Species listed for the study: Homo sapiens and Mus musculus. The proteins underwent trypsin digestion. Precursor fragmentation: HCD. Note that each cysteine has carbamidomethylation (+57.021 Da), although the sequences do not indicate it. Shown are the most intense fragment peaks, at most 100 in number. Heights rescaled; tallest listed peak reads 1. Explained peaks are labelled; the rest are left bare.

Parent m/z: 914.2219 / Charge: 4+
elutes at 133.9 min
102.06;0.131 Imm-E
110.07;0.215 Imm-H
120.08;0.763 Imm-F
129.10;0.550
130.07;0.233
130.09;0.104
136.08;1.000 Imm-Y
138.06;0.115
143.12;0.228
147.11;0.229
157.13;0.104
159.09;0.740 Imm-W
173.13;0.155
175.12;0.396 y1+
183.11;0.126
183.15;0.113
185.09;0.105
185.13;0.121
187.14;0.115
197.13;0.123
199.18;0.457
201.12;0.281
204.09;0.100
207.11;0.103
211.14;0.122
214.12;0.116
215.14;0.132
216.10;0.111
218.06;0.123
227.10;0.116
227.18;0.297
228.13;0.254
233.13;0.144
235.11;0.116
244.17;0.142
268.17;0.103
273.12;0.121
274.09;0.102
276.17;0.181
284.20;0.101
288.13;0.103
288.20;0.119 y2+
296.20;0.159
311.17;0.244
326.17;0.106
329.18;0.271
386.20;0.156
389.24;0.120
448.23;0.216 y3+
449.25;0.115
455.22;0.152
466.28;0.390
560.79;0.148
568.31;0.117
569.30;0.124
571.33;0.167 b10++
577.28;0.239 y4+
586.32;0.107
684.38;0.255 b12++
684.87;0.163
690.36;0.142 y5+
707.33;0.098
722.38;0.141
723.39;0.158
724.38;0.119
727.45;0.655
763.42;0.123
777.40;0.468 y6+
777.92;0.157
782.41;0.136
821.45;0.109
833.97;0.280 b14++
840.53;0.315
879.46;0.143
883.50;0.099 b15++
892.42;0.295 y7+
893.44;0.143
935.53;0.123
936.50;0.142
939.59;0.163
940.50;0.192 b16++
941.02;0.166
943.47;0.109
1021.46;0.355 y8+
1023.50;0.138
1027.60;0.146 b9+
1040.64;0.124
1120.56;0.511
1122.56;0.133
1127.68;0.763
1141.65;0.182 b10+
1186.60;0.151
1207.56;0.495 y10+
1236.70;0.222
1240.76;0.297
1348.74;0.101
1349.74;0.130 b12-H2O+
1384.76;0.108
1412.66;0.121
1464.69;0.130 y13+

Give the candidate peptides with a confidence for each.
RAVVHTHLLNPEWLVNYFGSLSVEDSLECLR, probability 99%

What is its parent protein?
Clathrin heavy chain 1 (CLTC, Q00610, Homo sapiens), residues 638 to 668; the same sequence is also encoded elsewhere (other genes: 2).

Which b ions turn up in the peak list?
b9, b10, b12, b14, b15 and b16.